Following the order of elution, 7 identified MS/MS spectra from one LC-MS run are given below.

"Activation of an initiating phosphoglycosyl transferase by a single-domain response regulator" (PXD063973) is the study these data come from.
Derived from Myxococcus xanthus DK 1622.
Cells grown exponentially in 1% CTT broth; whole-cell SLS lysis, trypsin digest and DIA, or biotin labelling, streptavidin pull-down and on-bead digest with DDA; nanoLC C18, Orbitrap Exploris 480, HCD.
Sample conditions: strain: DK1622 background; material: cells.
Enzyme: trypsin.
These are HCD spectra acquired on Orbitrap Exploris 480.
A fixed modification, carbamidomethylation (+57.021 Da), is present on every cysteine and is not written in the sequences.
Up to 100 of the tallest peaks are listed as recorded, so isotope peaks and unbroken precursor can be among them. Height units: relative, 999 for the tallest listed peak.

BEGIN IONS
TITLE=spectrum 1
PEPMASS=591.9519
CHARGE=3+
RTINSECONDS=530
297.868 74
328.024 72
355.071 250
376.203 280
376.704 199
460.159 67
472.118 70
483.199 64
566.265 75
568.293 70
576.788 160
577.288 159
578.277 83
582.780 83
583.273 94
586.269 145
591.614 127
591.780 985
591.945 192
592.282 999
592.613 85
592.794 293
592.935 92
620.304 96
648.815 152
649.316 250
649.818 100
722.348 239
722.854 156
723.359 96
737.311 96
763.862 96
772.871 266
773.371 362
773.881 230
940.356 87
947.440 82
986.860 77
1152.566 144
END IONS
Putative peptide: TQTFGSPAEAQKEHDK, 90%
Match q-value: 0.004 | Protein match: WGR domain protein (MXAN_2892, Q1D8C0) | Neutral mass: 1772.834 Da
Ion assignments: {"773.371": "y_14++ isotope", "772.871": "y_14++", "722.348": "y_13++", "576.788": "y_10++", "577.288": "y_10++ isotope", "722.854": "y_13++ isotope", "648.815": "y_12++", "1152.566": "y_10", "763.862": "y_14-H2O++", "620.304": "y_11++", "723.359": "y_13++ 2nd isotope"}

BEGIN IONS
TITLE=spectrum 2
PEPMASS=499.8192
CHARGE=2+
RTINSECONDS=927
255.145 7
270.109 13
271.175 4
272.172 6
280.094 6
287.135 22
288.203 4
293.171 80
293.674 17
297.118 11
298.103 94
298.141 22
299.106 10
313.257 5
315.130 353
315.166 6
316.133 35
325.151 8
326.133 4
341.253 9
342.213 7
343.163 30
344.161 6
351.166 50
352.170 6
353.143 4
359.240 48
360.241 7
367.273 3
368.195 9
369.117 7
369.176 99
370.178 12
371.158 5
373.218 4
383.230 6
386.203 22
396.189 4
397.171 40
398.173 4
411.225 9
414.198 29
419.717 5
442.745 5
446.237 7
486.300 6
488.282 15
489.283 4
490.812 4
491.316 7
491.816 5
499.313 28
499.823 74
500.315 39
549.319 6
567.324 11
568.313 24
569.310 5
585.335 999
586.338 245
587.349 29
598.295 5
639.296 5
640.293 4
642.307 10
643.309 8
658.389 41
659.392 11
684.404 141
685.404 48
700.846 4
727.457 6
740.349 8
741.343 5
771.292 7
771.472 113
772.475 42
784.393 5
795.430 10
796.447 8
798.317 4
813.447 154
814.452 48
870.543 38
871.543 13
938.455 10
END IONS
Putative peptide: KVLATLTPR, 90%
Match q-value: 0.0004 | Neutral mass: 997.624 Da
Ion assignments: {"771.472": "y_7", "499.823": "precursor++", "772.475": "y_7 isotope", "658.389": "y_6", "870.543": "y_8", "871.543": "y_8 isotope", "659.392": "y_6 isotope", "341.253": "b_3", "491.316": "precursor-NH3++", "255.145": "y_2-NH3", "486.300": "y_4", "727.457": "b_7", "272.172": "y_2", "491.816": "precursor-NH3++ isotope", "313.257": "a_3", "490.812": "precursor-H2O++", "373.218": "y_3"}
Probably co-isolated: ANEVPEAIR (2+), giving y_2 288.203, b_3 315.130, y_3 359.240, b_4 414.198, y_4 488.282, y_5 585.335, b_6 640.293, y_6 684.404, y_7 813.447

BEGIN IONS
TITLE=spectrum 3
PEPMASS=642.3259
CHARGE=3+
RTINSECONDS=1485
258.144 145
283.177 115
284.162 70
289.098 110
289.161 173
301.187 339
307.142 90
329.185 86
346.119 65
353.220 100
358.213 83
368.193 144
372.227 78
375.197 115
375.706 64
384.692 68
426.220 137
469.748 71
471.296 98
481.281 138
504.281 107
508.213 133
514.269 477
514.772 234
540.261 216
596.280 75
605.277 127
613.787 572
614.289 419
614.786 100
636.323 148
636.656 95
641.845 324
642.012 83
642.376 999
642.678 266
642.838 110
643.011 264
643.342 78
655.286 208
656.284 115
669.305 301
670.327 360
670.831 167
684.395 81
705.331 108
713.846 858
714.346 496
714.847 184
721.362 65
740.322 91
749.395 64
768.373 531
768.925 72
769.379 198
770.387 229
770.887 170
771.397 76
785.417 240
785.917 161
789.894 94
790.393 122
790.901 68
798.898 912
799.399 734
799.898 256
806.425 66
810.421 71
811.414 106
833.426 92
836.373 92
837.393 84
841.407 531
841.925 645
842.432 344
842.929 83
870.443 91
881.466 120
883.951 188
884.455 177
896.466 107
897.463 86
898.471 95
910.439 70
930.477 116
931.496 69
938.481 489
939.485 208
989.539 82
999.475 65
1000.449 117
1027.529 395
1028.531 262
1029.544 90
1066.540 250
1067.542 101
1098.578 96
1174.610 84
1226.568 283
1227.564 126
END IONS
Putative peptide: GTGLGLSICQGIVENHGGR, 99%
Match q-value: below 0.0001 | Protein match: histidine kinase (MXAN_6865, Q1CX91) | Neutral mass: 1923.956 Da
Ion assignments: {"798.898": "y_15++", "713.846": "y_13++", "799.399": "y_15++ isotope", "613.787": "y_11++", "768.373": "y_7", "714.346": "y_13++ isotope", "938.481": "y_9", "614.289": "y_11++ isotope", "670.327": "y_12++", "301.187": "a_4", "669.305": "y_6", "1226.568": "y_11", "799.898": "y_15++ 2nd isotope", "1066.540": "y_10", "770.387": "y_14++", "540.261": "y_5", "939.485": "y_9 isotope", "769.379": "y_7 isotope", "883.951": "y_17++", "714.847": "y_13++ 2nd isotope", "884.455": "y_17++ isotope", "289.161": "y_3", "770.887": "y_14++ isotope", "670.831": "y_12++ isotope", "636.323": "precursor-H2O+++", "258.144": "internal GLS", "368.193": "b_5-H2O", "481.281": "b_6-H2O", "426.220": "y_4", "605.277": "y_11-NH3++", "1227.564": "y_11 isotope", "790.393": "y_15-NH3++", "881.466": "y_8", "289.098": "internal CQ", "705.331": "y_13-NH3++", "1067.542": "y_10 isotope", "614.786": "y_11++ 2nd isotope", "636.656": "precursor-H2O+++ isotope", "789.894": "y_15-H2O++", "329.185": "b_4", "469.748": "y_9++", "384.692": "y_7++", "790.901": "y_15-NH3++ isotope", "346.119": "internal CQG"}
Probably co-isolated: KIPDSAHFPPDIDTLEK (3+), giving b_7 749.395, y_7 833.426, b_8 896.466, y_8 930.477, y_9 1027.529

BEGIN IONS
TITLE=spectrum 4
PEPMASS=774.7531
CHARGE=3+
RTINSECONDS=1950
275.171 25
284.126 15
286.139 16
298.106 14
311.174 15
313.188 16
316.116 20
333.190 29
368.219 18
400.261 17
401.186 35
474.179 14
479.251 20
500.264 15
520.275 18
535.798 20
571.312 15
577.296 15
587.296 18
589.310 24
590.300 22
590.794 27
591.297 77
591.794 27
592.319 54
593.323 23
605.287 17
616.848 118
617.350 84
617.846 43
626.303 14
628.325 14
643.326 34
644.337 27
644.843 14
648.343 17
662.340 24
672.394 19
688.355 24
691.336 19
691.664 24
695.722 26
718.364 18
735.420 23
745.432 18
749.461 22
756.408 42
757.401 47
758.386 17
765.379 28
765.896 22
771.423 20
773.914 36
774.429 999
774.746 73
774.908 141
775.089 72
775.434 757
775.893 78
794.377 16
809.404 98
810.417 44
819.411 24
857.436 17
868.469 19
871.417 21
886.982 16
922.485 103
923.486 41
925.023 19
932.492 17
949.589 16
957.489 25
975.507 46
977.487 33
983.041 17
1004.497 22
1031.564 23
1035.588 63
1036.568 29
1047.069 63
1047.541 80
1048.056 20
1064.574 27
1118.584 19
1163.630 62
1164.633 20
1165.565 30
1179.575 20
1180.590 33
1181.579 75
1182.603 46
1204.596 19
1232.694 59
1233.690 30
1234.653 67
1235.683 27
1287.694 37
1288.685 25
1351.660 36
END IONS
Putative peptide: TKEDLTSVTLAQIIFEEEKK, 99%
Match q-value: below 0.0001 | Protein match: Transcriptional regulator (MXAN_5814, Q1D072) | Neutral mass: 2321.237 Da
Ion assignments: {"922.485": "y_7", "809.404": "y_6", "1234.653": "y_10", "1047.069": "y_18++", "1035.588": "y_8", "1163.630": "y_9", "975.507": "b_9", "923.486": "y_7 isotope", "1287.694": "b_12", "644.337": "b_12++", "957.489": "b_9-H2O", "662.340": "y_5", "688.355": "b_6", "1164.633": "y_9 isotope", "479.251": "b_9-H2O++", "535.798": "b_10-H2O++", "868.469": "y_15++", "925.023": "y_16++", "587.296": "b_5", "857.436": "b_8-NH3", "313.188": "internal LAQ", "886.982": "b_16-NH3++", "571.312": "b_11-H2O++", "644.843": "b_12++ isotope"}
Probably co-isolated: EGEPADSLYVLVAGK (2+), giving y_3 275.171, b_3 316.116, y_7 749.461, y_12 1232.694

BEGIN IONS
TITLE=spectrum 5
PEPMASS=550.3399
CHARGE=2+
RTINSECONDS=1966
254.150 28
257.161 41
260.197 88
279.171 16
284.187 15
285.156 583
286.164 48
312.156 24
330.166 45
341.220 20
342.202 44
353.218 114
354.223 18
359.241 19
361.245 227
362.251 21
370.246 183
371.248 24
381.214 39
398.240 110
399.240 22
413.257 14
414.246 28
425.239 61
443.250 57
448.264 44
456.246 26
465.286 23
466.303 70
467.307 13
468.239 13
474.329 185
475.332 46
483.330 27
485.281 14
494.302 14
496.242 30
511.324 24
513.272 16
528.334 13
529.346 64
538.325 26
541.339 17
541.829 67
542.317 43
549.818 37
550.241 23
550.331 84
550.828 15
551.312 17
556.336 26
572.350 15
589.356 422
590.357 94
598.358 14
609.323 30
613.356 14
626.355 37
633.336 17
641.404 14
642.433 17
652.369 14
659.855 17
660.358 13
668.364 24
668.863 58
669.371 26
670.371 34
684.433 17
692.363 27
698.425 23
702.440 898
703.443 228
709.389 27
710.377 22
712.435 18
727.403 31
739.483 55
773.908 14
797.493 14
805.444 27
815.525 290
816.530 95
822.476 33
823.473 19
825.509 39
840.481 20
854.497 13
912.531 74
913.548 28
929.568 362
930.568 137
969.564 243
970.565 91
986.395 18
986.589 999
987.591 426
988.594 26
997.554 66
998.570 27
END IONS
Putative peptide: IGNLLDITLK, 99%
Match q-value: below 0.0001 | Protein match: DNA-directed RNA polymerase subunit beta' (rpoC, Q1D7U2) | Neutral mass: 1098.665 Da
Ion assignments: {"986.589": "y_9", "702.440": "y_6", "285.156": "b_3", "987.591": "y_9 isotope", "589.356": "y_5", "929.568": "y_8", "815.525": "y_7", "969.564": "y_9-NH3", "703.443": "y_6 isotope", "361.245": "y_3", "474.329": "y_4", "370.246": "a_4", "930.568": "y_8 isotope", "398.240": "b_4", "816.530": "y_7 isotope", "590.357": "y_5 isotope", "970.565": "y_9-NH3 isotope", "260.197": "y_2", "541.829": "precursor-NH3++", "443.250": "internal LDIT", "475.332": "y_4 isotope", "330.166": "internal DIT", "342.202": "internal LLD", "257.161": "a_3", "381.214": "b_4-NH3", "626.355": "b_6", "822.476": "b_8-H2O", "609.323": "b_6-NH3", "483.330": "a_5", "456.246": "internal NLLD", "988.594": "y_9 2nd isotope", "312.156": "internal DIT-H2O", "511.324": "b_5", "371.248": "a_4 isotope", "465.286": "y_8++", "399.240": "b_4 isotope", "362.251": "y_3 isotope", "341.220": "internal NLL", "840.481": "b_8", "823.473": "b_8-H2O isotope", "684.433": "y_6-H2O", "541.339": "precursor-H2O++", "485.281": "y_9-NH3++", "598.358": "a_6", "494.302": "b_5-NH3"}

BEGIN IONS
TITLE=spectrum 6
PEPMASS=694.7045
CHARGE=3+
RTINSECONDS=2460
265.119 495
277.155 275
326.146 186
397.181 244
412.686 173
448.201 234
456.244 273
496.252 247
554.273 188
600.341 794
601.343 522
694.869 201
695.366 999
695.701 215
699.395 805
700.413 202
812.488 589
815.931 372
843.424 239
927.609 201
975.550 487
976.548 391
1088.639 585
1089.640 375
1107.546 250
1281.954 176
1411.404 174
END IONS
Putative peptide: TYYAPNNAVLYIVGAIDPK, 90%
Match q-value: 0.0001 | Protein match: Peptidase, M16 (Pitrilysin) family (MXAN_3712, Q1D625) | Neutral mass: 2081.092 Da
Ion assignments: {"699.395": "y_7", "600.341": "y_6", "812.488": "y_8", "1088.639": "y_10", "601.343": "y_6 isotope", "265.119": "b_2", "975.550": "y_9", "976.548": "y_9 isotope", "1089.640": "y_10 isotope", "277.155": "internal LY", "1107.546": "b_10", "496.252": "internal PNNAV", "397.181": "internal APNN", "326.146": "internal PNN"}

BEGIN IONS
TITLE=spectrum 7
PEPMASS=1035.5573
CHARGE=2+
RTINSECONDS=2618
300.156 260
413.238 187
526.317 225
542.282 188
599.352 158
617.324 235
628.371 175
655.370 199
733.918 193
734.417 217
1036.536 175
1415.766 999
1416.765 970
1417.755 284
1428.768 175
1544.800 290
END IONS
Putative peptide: LGELLEPGDFVGLIGDLGAGK, 90%
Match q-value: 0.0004 | Protein match: tRNA threonylcarbamoyladenosine biosynthesis protein TsaE (MXAN_4348, Q1D4A2) | Neutral mass: 2069.100 Da
Ion assignments: {"1415.766": "y_15", "1416.765": "y_15 isotope", "1544.800": "y_16", "300.156": "b_3", "617.324": "y_7", "526.317": "b_5", "734.417": "b_7-H2O", "655.370": "b_6", "413.238": "b_4"}